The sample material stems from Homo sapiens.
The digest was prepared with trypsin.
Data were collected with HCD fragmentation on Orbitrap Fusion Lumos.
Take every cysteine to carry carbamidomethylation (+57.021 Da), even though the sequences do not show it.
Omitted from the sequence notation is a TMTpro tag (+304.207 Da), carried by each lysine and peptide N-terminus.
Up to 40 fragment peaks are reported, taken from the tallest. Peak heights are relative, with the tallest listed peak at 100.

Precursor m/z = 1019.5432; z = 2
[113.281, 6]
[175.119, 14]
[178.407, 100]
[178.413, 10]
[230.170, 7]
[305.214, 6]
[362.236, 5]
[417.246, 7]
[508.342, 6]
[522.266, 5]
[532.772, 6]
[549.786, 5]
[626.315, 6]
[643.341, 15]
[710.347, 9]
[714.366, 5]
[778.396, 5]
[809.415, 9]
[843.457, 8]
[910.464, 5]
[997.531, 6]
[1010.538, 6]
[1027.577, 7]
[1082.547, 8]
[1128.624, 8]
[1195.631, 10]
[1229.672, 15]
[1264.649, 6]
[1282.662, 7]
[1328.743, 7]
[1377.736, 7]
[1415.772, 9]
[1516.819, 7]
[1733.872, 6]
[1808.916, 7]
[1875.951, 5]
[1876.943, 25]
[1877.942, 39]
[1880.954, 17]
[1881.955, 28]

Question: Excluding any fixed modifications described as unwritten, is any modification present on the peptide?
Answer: Negative.

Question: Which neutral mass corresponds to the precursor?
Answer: M = (m/z − 1.00728) × 2 = 2037.072 Da.

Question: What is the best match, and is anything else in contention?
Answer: {"GCTSVTTALSLPELER": "confident"}

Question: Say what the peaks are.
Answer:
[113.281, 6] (?)
[175.119, 14] (y1)
[178.407, 100] (?)
[178.413, 10] (?)
[230.170, 7] (?)
[305.214, 6] (intact tag)
[362.236, 5] (b1)
[417.246, 7] (y3)
[508.342, 6] (?)
[522.266, 5] (b2)
[532.772, 6] (?)
[549.786, 5] (?)
[626.315, 6] (y5-NH3)
[643.341, 15] (y5)
[710.347, 9] (b4)
[714.366, 5] (?)
[778.396, 5] (?)
[809.415, 9] (b5)
[843.457, 8] (y7)
[910.464, 5] (b6)
[997.531, 6] (?)
[1010.538, 6] (parent-H2O++)
[1027.577, 7] (y9)
[1082.547, 8] (b8)
[1128.624, 8] (y10)
[1195.631, 10] (b9)
[1229.672, 15] (y11)
[1264.649, 6] (b10-H2O)
[1282.662, 7] (b10)
[1328.743, 7] (y12)
[1377.736, 7] (b11-H2O)
[1415.772, 9] (y13)
[1516.819, 7] (y14)
[1733.872, 6] (?)
[1808.916, 7] (?)
[1875.951, 5] (?)
[1876.943, 25] (?)
[1877.942, 39] (?)
[1880.954, 17] (?)
[1881.955, 28] (?)

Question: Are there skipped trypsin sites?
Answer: No site was missed.

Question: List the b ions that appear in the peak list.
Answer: b1, b2, b4, b5, b6, b8, b9 and b10.